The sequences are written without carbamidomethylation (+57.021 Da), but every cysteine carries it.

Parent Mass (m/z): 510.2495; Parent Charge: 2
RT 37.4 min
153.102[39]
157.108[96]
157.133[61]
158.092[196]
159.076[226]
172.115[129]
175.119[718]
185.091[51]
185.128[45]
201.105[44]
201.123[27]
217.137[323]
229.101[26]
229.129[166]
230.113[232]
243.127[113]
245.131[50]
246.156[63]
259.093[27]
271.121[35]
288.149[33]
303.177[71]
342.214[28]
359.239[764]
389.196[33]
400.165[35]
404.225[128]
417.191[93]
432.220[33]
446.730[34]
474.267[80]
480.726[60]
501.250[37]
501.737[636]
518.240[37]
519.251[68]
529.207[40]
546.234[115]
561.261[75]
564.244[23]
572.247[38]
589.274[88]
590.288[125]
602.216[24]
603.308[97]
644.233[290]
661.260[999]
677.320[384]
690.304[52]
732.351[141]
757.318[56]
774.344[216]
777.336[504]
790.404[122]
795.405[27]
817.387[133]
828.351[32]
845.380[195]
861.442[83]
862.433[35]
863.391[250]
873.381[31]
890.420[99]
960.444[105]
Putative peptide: RMEEDIAR
Confidence: 99%
Mass error: -2.1 ppm
Share of listed intensity explained: 62%
Cleavages seen: 7 of 7
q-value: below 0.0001
Labelled peaks:
153.102[39] [unknown]
157.108[96] [y1-H2O]
157.133[61] [internal IA-CO]
158.092[196] [y1-NH3]
159.076[226] [unknown]
172.115[129] [unknown]
175.119[718] [y1]
185.091[51] [unknown]
185.128[45] [internal IA]
201.105[44] [unknown]
201.123[27] [unknown]
217.137[323] [unknown]
229.101[26] [unknown]
229.129[166] [y2-NH3]
230.113[232] [unknown]
243.127[113] [unknown]
245.131[50] [unknown]
246.156[63] [y2]
259.093[27] [internal EE]
271.121[35] [b2-NH3]
288.149[33] [b2]
303.177[71] [unknown]
342.214[28] [y3-NH3]
359.239[764] [y3]
389.196[33] [a3]
400.165[35] [b3-NH3]
404.225[128] [unknown]
417.191[93] [b3]
432.220[33] [unknown]
446.730[34] [unknown]
474.267[80] [y4]
480.726[60] [unknown]
501.250[37] [precursor-H2O++]
501.737[636] [precursor-NH3++]
518.240[37] [a4]
519.251[68] [unknown]
529.207[40] [b4-NH3]
546.234[115] [b4]
561.261[75] [unknown]
564.244[23] [unknown]
572.247[38] [unknown]
589.274[88] [unknown]
590.288[125] [unknown]
602.216[24] [unknown]
603.308[97] [y5]
644.233[290] [b5-NH3]
661.260[999] [b5]
677.320[384] [unknown]
690.304[52] [unknown]
732.351[141] [y6]
757.318[56] [b6-NH3]
774.344[216] [b6]
777.336[504] [unknown]
790.404[122] [unknown]
795.405[27] [unknown]
817.387[133] [a7]
828.351[32] [b7-NH3]
845.380[195] [b7]
861.442[83] [unknown]
862.433[35] [unknown]
863.391[250] [y7]
873.381[31] [unknown]
890.420[99] [unknown]
960.444[105] [unknown]
Probable co-eluting peptide: MLSEEEQR, charge 2, m/z 511.24; its peaks: b2 245.131, y2 303.177, y3 432.220, y4 561.261, y5 690.304, y6 777.336, y7 890.420

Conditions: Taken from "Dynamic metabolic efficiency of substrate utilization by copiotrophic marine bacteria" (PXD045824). Organisms in this study: Alteromonas macleodii and Ruegeria pomeroyi DSS-3. Experimental condition: strain: DSS-3; material: cells; medium: acetate. The digestion used trypsin. Acquired on Orbitrap Fusion.